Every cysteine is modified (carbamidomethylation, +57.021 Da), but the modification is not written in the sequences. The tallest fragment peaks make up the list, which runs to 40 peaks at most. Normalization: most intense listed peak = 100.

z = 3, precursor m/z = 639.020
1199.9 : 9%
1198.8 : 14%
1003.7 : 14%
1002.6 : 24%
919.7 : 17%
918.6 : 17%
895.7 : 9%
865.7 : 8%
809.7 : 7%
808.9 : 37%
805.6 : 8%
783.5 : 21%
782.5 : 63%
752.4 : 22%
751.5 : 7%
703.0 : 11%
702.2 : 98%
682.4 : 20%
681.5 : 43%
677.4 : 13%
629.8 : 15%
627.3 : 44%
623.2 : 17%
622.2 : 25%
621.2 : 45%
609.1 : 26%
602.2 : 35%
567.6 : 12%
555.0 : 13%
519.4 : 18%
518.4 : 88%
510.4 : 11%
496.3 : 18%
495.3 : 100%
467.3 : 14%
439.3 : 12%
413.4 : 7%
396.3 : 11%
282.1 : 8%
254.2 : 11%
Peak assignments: y4+ 518.4, y5+ 681.5, y6+ 782.5, y7+ 895.7, y10++ 602.2, y12++ 702.2, y13++ 751.5, y14++ 808.9, b11++ 567.6, b3-H2O+ 282.1, b4-H2O+ 396.3, b5-H2O+ 495.3, b8-H2O+ 752.4, b10-H2O+ 1002.6, b12-H2O++ 609.1, b5-H2O+ isotope 496.3, y4+ isotope 519.4, y5+ isotope 682.4, y6+ isotope 783.5, b10-H2O+ isotope 1003.7
Ranking:
* EAVNVSLGHLLTYPFVR [0.99]
Theoretical neutral mass: 1914.0363 Da; Matched intensity: 68%; Bond coverage: 8 of 16; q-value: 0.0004

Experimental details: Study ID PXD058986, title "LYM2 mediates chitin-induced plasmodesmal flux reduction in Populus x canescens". Sample origin: Populus tremula x Populus alba. The study asks whether poplar LYM2 paralogs and PcLYM2-2 splice variants are made as proteins and bind chitin. Leaf protein extracts of soil-grown grey poplar were enriched on chitin magnetic beads, and the pull-downs were separated by SDS-PAGE, digested in-gel and analysed by LC-MS/MS; there is no control group. Experimental condition: strain: INRA 717-1B4; material: leaf; extract: chitin bead affinity pull-down, SDS-PAGE gel slice in-gel tryptic digest. The digestion used trypsin. Note that the instrument was LTQ Orbitrap Velos. Low-resolution MS/MS; allow 0.5 m/z on fragment masses.